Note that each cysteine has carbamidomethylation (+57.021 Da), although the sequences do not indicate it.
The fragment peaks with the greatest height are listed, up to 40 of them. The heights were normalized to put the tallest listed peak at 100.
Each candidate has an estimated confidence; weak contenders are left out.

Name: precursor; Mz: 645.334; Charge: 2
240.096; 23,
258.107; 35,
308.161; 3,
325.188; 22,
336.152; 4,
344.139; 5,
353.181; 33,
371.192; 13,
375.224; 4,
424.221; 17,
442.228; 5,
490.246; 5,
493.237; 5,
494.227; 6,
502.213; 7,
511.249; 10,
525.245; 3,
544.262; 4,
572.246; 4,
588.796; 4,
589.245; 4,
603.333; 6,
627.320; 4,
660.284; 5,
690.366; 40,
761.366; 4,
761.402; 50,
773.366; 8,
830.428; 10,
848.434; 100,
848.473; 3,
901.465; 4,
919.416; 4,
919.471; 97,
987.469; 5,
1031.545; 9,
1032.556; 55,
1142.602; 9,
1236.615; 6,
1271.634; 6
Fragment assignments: 848.434 = y8; 919.471 = y9; 1032.556 = y10; 761.402 = y7; 690.366 = y6; 258.107 = b2; 353.181 = b3-H2O; 240.096 = b2-H2O; 424.221 = b4-H2O; 371.192 = b3; 830.428 = y8-H2O; 511.249 = b5-H2O; 1142.602 = y11-H2O; 603.333 = y5; 490.246 = y4; 442.228 = b4; 375.224 = y3; 901.465 = y9-H2O
Potential peptides:
* EQIASASLDDLK	99%
Chemical formula: C54H92N14O22 | Calculated monoisotopic mass: 1288.6511 Da | Share of listed intensity explained: 81% | Bond coverage: 8 of 11 | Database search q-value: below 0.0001 | Source protein: Peptidase, M16 family (CCNA_02721, A0A0H3CCX1) | Organism: Caulobacter vibrioides | Residues the ladder does not order: E1-Q2, D10-K12

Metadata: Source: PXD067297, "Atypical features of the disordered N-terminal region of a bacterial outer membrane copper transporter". Biological source: Caulobacter vibrioides NA1000. Recorded for this sample: strain: NA1000; medium: PYE. Proteolytic enzyme: trypsin. The spectra were recorded on timsTOF Pro.